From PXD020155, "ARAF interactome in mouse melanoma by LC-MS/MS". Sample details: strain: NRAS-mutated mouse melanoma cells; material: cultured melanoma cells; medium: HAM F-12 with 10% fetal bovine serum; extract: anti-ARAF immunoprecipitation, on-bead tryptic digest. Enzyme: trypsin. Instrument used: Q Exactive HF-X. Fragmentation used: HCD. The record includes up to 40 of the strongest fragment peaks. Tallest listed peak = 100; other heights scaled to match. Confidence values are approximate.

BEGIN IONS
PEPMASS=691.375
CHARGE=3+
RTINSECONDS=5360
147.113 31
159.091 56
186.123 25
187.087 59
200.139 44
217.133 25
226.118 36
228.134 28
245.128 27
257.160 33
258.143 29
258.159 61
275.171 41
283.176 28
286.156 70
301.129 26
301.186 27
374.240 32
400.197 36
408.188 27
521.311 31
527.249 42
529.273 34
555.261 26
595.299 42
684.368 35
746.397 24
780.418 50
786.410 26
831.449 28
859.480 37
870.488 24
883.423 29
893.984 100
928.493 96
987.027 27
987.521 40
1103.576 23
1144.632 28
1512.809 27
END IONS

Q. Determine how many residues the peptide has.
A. It has 16 residues.

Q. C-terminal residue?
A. Lysine, written K.

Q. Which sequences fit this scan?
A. VWNIFNRTLPFYFVQK (high)

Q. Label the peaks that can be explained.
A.
| m/z | ion |
|---|---|
| 147.113 | y1 |
| 275.171 | y2 |
| 374.240 | y3 |
| 521.311 | y4 |
| 684.368 | y5 |
| 831.449 | y6 |
| 928.493 | y7 |
| 780.418 | y12^2 |
| 893.984 | y14^2 |
| 987.027 | y15^2 |
| 286.156 | b2 |
| 400.197 | b3 |
| 1144.632 | b9 |
| 257.160 | y2-H2O |
| 258.143 | y2-NH3 |
| 258.159 | a2 |
| 200.139 | NI-CO internal |
| 217.133 | PF-CO internal |
| 228.134 | NI internal |
| 245.128 | PF internal |
| 301.129 | WN internal |
| 555.261 | PFYF internal |
| 159.091 | Imm-W |
| 987.521 | y15^2 isotope |